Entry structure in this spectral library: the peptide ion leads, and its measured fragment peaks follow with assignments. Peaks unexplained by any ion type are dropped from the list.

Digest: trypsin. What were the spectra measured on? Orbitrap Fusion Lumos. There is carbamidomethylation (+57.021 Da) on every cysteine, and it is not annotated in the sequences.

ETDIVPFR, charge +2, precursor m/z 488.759
102.055: 3 <a1>, 120.080: 1 <imm(F)>, 175.119: 18 <y1>, 189.087: 1 <int. TD-CO>, 201.123: 11 <int. DI-CO>, 203.103: 7 <a2>,
213.087: 6 <b2-H2O>, 217.082: 2 <int. TD>, 217.133: 3 <int. PF-CO>, 229.118: 4 <int. DI>, 231.096: 3 <b2>, 245.128: 3 <int. PF>,
305.161: 2 <y2-NH3>, 322.187: 3 <y2>, 328.113: 12 <b3-H2O>, 330.167: 2 <int. TDI>, 346.123: 6 <b3>, 401.230: 3 <y3-H2O>,
402.213: 15 <y3-NH3>, 419.239: 100 <y3>, 441.197: 6 <b4-H2O>, 501.281: 3 <y4-NH3>, 518.308: 60 <y4>, 631.392: 26 <y5>,
728.402: 1 <y6-H2O>, 746.418: 42 <y6>, 847.466: 4 <y7>
Conf.: confident